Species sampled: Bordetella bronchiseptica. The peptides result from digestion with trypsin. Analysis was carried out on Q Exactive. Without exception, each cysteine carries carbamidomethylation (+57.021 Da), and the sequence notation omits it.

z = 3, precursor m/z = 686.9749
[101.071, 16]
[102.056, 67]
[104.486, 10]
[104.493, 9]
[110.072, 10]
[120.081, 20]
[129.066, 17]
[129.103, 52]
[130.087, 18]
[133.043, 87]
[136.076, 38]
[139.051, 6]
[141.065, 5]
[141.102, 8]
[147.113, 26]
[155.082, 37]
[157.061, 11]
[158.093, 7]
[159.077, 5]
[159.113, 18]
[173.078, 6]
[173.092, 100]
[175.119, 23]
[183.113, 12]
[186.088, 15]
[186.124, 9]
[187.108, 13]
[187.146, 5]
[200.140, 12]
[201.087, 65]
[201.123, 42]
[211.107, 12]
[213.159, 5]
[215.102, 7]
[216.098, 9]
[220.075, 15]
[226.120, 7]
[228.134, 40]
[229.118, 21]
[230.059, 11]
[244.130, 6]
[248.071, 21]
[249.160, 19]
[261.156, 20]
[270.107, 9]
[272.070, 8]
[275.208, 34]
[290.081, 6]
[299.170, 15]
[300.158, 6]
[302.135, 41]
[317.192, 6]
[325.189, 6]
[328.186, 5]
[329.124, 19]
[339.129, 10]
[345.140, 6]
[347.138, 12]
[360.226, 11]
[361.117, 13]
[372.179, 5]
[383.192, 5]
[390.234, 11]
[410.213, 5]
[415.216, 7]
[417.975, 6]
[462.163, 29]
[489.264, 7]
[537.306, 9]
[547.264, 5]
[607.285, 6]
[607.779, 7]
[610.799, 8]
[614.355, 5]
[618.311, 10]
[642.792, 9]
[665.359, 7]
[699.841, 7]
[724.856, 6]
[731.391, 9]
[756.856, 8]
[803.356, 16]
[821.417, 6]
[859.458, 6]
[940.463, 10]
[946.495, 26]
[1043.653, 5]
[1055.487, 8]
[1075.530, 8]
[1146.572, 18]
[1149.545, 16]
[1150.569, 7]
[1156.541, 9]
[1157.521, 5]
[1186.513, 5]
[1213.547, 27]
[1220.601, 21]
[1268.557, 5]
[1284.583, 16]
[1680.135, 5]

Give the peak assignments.
147.113 y1; 275.208 y2; 390.234 y3; 537.306 y4; 665.359 y5; 940.463 y7; 1055.487 y8; 1156.541 y9; 1213.547 y10; 607.285 y10(2+); 1284.583 y11; 642.792 y11(2+); 756.856 y13(2+); 201.087 b2; 361.117 b3; 129.103 y1-H2O; 130.087 y1-NH3; 187.108 y3-NH3(2+); 610.799 y11-CH4SO(2+); 724.856 y13-CH4SO(2+); 173.092 a2; 300.158 int. DIA; 302.135 int. SVD; 328.186 int. VDI; 345.140 int. TDQ; 347.138 int. CSV; 415.216 int. SVDI; 462.163 int. CSVD; 101.071 imm(Q); 102.056 imm(E); 120.081 imm(F); 133.043 imm(C(cam))

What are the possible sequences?
AECSVDIAGTDQM(+15.99)QFDKK
Assignment confidence: almost certain

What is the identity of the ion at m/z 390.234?
What appears at m/z 390.234 is y3, namely the last 3 residues (DKK), charge 1+.

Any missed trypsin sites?
1 missed, following K17.